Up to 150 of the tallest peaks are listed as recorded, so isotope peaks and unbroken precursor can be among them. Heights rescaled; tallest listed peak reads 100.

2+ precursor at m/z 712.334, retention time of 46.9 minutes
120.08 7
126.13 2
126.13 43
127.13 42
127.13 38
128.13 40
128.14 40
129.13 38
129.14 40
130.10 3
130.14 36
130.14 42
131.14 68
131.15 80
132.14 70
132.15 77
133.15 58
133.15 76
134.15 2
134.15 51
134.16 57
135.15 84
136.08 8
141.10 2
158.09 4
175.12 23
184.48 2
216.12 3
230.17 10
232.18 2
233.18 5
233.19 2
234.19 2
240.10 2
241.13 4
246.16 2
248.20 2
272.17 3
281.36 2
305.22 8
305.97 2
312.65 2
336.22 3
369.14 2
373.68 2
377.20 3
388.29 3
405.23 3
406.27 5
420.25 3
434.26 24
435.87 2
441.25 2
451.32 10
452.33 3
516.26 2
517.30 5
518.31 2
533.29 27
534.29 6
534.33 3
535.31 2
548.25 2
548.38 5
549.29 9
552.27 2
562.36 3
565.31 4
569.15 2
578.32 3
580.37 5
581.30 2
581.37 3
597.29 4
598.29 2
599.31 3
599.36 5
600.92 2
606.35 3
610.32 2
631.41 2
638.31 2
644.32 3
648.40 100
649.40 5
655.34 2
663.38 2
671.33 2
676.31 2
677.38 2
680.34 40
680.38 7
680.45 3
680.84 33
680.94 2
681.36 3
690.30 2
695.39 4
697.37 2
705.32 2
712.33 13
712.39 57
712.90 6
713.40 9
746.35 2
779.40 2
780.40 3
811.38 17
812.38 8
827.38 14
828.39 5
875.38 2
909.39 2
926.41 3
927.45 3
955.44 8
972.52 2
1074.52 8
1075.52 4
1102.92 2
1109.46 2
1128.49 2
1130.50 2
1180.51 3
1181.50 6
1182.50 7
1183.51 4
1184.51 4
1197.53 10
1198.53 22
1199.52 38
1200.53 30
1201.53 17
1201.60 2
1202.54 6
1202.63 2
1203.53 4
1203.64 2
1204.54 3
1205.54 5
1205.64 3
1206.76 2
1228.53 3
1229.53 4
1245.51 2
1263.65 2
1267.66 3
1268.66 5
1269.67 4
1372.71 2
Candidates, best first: {"[+304.2071]-EDYDQFM[+15.9949]R": "98%"}
Modified residues: a TMTpro tag on the N-terminus and oxidation on M7; Elemental formula: C55[13C]7H91N13[15N]2O21S; Bond coverage: 5 of 7; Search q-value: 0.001; Source protein: Prickle-like protein 2 (Prickle2, Q80Y24); Neutral mass: 1422.653 Da; Residues whose order the peaks leave open: Y3-D4, F6-M7
Peak identities: F immonium at 120.08; reporter ion at 126.13; reporter ion at 126.13; reporter ion at 127.13; reporter ion at 127.13; reporter ion at 128.13; reporter ion at 128.14; reporter ion at 129.13; reporter ion at 129.14; reporter ion at 130.14; reporter ion at 130.14; reporter ion at 131.14; reporter ion at 131.15; reporter ion at 132.14; reporter ion at 132.15; reporter ion at 133.15; reporter ion at 133.15; reporter ion at 134.15; reporter ion at 134.15; reporter ion at 134.16; reporter ion at 135.15; Y immonium at 136.08; y1-NH3 at 158.09; y1 at 175.12; intact tag at 305.22; y3-CH4SO at 405.23; a1 at 406.27; b1 at 434.26; y4-CH4SO at 533.29; y4-CH4SO M+1 at 534.29; b2 at 549.29; y4 at 597.29; y4 M+1 at 598.29; p-CH4SO^2 at 680.34; p-CH4SO^2 M+1 at 680.84; p^2 at 712.33; y6-CH4SO at 811.38; y6-CH4SO M+1 at 812.38; b4 at 827.38; b4 M+1 at 828.39; y6 at 875.38; y7-CH4SO at 926.41; a5 at 927.45; b5 at 955.44

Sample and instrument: Organism of origin: Mus musculus. Sample details: run type: fraction series; material: neocortex; fraction: basic pH fraction 42. Proteolysis: trypsin. Precursors were fragmented using HCD; instrument: Orbitrap Exploris 480.